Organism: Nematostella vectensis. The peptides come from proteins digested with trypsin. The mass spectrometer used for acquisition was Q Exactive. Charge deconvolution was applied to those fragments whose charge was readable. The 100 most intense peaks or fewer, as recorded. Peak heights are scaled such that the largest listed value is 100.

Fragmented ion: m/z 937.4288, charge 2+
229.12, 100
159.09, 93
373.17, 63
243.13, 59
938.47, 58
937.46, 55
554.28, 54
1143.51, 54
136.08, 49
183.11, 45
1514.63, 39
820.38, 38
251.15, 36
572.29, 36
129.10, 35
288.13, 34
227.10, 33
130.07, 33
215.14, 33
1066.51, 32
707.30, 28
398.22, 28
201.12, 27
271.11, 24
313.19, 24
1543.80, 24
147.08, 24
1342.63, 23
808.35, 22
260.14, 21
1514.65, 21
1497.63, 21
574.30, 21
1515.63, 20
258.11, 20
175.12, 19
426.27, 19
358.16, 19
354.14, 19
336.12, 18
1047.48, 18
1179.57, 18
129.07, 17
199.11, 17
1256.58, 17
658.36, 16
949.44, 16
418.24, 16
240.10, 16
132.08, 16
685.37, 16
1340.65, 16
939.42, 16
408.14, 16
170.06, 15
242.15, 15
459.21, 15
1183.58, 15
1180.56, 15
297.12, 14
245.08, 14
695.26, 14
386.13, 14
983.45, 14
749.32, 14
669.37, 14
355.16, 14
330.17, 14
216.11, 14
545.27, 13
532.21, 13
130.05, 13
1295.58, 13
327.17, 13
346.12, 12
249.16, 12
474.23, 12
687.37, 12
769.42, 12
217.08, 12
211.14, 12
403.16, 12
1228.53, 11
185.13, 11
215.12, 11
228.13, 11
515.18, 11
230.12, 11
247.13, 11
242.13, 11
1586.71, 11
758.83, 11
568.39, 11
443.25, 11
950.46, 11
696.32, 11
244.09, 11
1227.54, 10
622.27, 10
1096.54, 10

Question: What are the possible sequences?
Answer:
#1 WTDEYLKENYGDLEV 0.99

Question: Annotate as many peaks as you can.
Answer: 136.08 = imm. Y, 159.09 = imm. W, 229.12 = y2-H2O, 230.12 = y2-H2O isotope, 247.13 = y2, 260.14 = a2, 288.13 = b2, 336.12 = internal-YGD, 346.12 = internal-TDE, 358.16 = internal-DLE, 403.16 = b3, 408.14 = internal-DEY, 532.21 = b4, 695.26 = b5, 749.32 = b12-NH3^2, 808.35 = b6, 1047.48 = b8-H2O, 1066.51 = y9, 1179.57 = y10, 1342.63 = y11, 1497.63 = b12-NH3, 1514.65 = b12, 1586.71 = y13

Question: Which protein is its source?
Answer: JmjC domain-containing protein (NEMVEDRAFT_v1g172835, A7SPF6), residues 80 to 94.

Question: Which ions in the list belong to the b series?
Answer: b2, b3, b4, b5, b6 and b12.

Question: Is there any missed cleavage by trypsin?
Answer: 1, located after K7.